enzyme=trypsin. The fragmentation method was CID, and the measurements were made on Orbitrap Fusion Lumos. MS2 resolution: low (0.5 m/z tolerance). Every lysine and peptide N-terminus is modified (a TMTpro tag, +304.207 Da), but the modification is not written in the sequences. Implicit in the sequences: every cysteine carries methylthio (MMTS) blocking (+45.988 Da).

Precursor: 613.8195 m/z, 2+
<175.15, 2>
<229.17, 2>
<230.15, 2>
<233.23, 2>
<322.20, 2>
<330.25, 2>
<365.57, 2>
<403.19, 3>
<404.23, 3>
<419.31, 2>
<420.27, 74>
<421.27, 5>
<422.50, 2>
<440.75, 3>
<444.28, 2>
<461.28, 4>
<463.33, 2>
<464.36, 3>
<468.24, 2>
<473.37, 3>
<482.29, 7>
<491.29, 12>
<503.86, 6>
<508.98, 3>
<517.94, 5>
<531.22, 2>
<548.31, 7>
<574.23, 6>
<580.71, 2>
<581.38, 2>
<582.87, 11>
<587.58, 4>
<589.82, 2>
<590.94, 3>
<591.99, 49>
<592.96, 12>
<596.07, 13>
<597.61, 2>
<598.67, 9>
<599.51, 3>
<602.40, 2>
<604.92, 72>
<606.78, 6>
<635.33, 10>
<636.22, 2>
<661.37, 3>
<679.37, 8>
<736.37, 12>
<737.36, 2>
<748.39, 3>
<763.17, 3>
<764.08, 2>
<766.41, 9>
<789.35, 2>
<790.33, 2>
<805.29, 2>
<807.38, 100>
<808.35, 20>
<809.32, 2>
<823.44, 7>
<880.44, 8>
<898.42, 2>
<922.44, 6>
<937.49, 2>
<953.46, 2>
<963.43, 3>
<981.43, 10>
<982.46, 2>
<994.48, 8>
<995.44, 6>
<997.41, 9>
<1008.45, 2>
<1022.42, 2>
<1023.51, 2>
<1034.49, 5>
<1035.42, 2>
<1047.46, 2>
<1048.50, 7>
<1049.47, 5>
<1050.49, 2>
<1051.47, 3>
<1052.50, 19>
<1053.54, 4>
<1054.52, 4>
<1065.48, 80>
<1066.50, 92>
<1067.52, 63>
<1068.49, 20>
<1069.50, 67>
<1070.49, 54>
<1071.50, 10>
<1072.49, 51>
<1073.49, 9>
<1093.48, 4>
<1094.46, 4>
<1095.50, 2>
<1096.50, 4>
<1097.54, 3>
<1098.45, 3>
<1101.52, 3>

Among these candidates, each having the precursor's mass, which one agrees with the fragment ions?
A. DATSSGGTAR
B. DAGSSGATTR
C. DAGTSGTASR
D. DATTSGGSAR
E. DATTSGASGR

Which one? A, DATSSGGTAR.

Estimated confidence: 99%
Assignments:
| m/z | ion |
|---|---|
| 175.15 | y1 |
| 229.17 | y2-NH3 |
| 420.27 | b1 |
| 421.27 | b1 M+1 |
| 461.28 | y5 |
| 463.33 | a2 |
| 473.37 | b2-H2O |
| 491.29 | b2 |
| 548.31 | y6 |
| 574.23 | b3-H2O |
| 604.92 | precursor-H2O 2+ |
| 635.33 | y7 |
| 636.22 | y7 M+1 |
| 661.37 | b4-H2O |
| 679.37 | b4 |
| 736.37 | y8 |
| 737.36 | y8 M+1 |
| 748.39 | b5-H2O |
| 766.41 | b5 |
| 789.35 | y9-H2O |
| 807.38 | y9 |
| 808.35 | y9 M+1 |
| 823.44 | b6 |
| 880.44 | b7 |
| 963.43 | b8-H2O |
| 981.43 | b8 |
| 982.46 | b8 M+1 |
| 1034.49 | b9-H2O |
| 1035.42 | b9-H2O M+1 |
| 1052.50 | b9 |
| 1053.54 | b9 M+1 |